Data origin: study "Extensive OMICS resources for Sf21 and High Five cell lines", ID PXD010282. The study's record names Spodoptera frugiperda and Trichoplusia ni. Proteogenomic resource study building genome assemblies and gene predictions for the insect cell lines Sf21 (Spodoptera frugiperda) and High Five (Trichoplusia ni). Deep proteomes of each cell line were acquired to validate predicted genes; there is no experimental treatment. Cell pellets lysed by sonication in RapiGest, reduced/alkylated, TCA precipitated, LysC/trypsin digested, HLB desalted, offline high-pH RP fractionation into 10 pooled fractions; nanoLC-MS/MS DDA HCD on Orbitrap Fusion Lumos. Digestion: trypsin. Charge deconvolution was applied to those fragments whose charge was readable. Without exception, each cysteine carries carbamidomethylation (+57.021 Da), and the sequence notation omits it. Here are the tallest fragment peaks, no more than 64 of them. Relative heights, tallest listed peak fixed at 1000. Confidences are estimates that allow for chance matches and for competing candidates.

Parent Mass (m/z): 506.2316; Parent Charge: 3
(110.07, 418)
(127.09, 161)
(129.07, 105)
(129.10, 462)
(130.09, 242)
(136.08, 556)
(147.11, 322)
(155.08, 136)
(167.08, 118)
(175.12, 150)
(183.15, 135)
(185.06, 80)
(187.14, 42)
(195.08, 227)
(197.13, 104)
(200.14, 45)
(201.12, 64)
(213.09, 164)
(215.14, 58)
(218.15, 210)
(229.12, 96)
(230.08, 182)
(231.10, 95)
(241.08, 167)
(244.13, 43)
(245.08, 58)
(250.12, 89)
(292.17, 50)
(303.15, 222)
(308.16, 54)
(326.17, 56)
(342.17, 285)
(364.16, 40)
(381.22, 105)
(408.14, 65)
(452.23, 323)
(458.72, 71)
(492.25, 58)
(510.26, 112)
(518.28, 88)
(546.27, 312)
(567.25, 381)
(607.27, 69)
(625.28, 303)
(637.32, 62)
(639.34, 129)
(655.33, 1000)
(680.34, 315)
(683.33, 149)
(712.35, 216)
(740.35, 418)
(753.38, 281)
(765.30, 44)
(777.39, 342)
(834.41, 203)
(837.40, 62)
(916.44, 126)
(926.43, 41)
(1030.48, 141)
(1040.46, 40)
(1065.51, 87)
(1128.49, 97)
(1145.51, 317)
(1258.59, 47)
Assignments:
y1	147.11
y2	218.15
y3	381.22
y4	510.26
y5	625.28
y6	753.38
y7	916.44
y7^2	458.72
y8	1030.48
y9	1145.51
y10	1258.59
y1-H2O	129.10
y1-NH3	130.09
y2-H2O	200.14
y2-NH3	201.12
y4-H2O	492.25
y5-H2O	607.27
y9-NH3	1128.49
b2-H2O	241.08
a2	231.10
int. DEY	408.14
immonium Y	136.08
Best match: EEIDNYKDEYAK
Estimated probability: 0.99
Mods: none
Chemical formula: C66H97N15O26
Calculated monoisotopic mass: 1515.6729 Da
Precursor error: +0.0 ppm
Intensity explained: 35%
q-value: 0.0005
Measured neutral mass: 1515.673 Da
Order not fixed by the main ion series: none